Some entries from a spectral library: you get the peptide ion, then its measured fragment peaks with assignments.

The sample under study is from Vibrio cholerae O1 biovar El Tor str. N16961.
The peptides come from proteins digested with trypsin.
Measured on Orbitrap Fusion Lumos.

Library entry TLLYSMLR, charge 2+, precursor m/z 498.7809
101.071 14
102.055 7
110.072 15
119.049 6
120.081 37
129.102 25
130.086 9
136.076 42 Y immonium
143.118 9
147.113 14
154.159 9
157.133 10
158.093 7 y1-17
159.092 8
167.082 9
169.134 8
171.113 7
173.129 10
175.120 35 y1
183.150 12
185.129 10
185.165 9
187.144 100 a2
197.128 10 b2-18
199.107 7
199.181 51
200.104 9
201.087 7
201.123 21
204.135 8
210.026 6
215.139 47 b2
227.103 15
227.176 36
228.135 8
229.119 9
229.155 16
243.109 9
249.161 9
267.243 17
272.163 6
288.204 7 y2
295.239 11
297.120 12
300.157 7
315.130 8
327.205 14
342.142 7
358.174 8
378.716 24
386.168 8
417.247 10
440.287 17
471.258 6
506.276 28 y4
530.330 14
533.288 15
553.368 11
659.375 12
663.350 18
669.339 60 y5
756.427 9
770.380 7
782.424 94 y6
Confidence: 0.99

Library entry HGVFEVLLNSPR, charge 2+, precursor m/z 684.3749
101.071 14
110.072 99 H immonium
120.081 60 F immonium
127.087 25
129.103 43
130.087 16
136.076 39
143.118 13
147.113 26
155.082 43
159.077 18
166.053 27
173.129 25
175.119 26 y1
183.149 17
185.129 15
187.144 23
195.088 92 b2
197.129 14
199.181 13
201.123 17
204.134 14
215.139 21
223.075 31
237.123 49
240.171 12
242.151 15
255.145 13 y2-17
265.119 14
268.166 31
276.146 44 b3-18
283.143 18
294.156 51 b3
334.106 18
359.029 16
429.088 16
440.217 12
444.251 15
554.334 28
555.341 29
570.265 14 b5
586.333 18 y5
588.336 12
611.352 30
612.355 37
669.344 12
675.373 24 precursor-18^2
699.417 32 y6
711.430 19
717.380 14
762.454 32
798.483 43 y7
921.479 14
927.528 35 y8
975.565 25
985.534 21
986.539 34
1036.493 12
1074.595 100 y9
1099.624 24
1104.604 32
1111.610 14
1173.666 55 y10
1230.685 98 y11
Confidence: 0.99

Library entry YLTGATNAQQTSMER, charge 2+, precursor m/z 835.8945
110.071 4
129.103 9
136.076 78 Y immonium
159.076 11 internal TG
175.119 29 y1
212.102 6 internal QT-18
215.139 6 internal LT
216.097 5 internal TN
230.114 19 internal QT
249.160 100 a2
254.151 5 internal LTG-18
272.162 5 internal LTG
275.176 7
277.155 43 b2
287.135 9 y2-17
303.172 5
304.162 10 y2
305.134 6
313.151 11
331.162 6 internal TGAT
343.197 5 internal LTGA
365.182 5
378.203 9 b3
393.178 6
410.169 5
415.193 5 internal TNAQ
428.180 7
435.202 11 y3
460.253 6
461.242 5
476.217 5
478.266 7 a5
488.253 5 b5-18
499.218 5
506.261 6 b5
516.242 7
522.235 26 y4
623.283 40 y5
680.305 5
689.309 5 y13-17^2
730.357 6
733.333 6 y6-18
734.314 10 y6-17
745.371 5
751.341 50 y6
861.395 8 y7-18
862.375 16 y7-17
879.399 71 y7
933.416 6 y8-17
950.435 64 y8
1047.458 8 y9-17
1064.480 70 y9
1147.519 6 y10-18
1148.492 10 y10-17
1165.528 97 y10
1218.558 5
1236.567 28
1276.545 8
1293.586 67 y12
1350.601 4 b13-17
1376.625 9 y13-18
1377.619 10 y13-17
1394.635 80 y13
1507.719 5 y14
Confidence: 0.99